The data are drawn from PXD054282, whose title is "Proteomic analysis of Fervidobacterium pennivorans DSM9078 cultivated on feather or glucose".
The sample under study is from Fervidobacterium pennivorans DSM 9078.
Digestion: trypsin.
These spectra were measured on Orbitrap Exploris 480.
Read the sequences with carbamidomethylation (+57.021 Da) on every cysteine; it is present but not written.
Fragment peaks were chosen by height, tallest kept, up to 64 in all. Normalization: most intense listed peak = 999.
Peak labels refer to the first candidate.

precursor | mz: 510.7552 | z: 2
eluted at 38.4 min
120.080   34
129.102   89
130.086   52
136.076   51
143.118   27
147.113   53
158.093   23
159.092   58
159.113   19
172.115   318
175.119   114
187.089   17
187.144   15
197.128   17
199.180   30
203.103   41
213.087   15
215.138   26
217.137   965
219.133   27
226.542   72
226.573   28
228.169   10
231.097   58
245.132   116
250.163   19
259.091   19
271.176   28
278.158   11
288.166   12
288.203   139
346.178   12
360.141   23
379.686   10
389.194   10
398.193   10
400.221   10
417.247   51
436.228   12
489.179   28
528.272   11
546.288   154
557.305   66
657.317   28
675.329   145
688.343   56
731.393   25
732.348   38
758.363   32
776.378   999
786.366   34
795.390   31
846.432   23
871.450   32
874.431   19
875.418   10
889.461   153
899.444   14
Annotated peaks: y(1) at 175.119 | y(2) at 288.203 | y(3) at 417.247 | y(4) at 546.288 | y(5) at 675.329 | y(6) at 776.378 | y(7) at 889.461 | b(2) at 245.132 | b(3) at 346.178 | y(1)-NH3 at 158.093 | y(2)-NH3 at 271.176 | y(3)-NH3 at 400.221 | y(4)-H2O at 528.272 | y(5)-H2O at 657.317 | y(6)-H2O at 758.363 | y(6)-H2O(2+) at 379.686 | y(7)-H2O at 871.450 | y(7)-H2O(2+) at 436.228 | a(2) at 217.137 | int IT-CO at 187.144 | int IT-H2O at 197.128 | int TE-CO at 203.103 | int TE-H2O at 213.087 | int IT at 215.138 | int TE at 231.097 | int EE at 259.091 | int TEE at 360.141 | int TEEE at 489.179
Best match: MITEEELR (confident, 99%)
Modified residues: none
Precursor mass error: +0.1 ppm
Bonds covered: 7 of 7
From protein: Pyridoxal phosphate homeostasis protein (Ferpe_0394, H9UAJ1)
Residues: 1-8
Precursor neutral mass: 1019.496 Da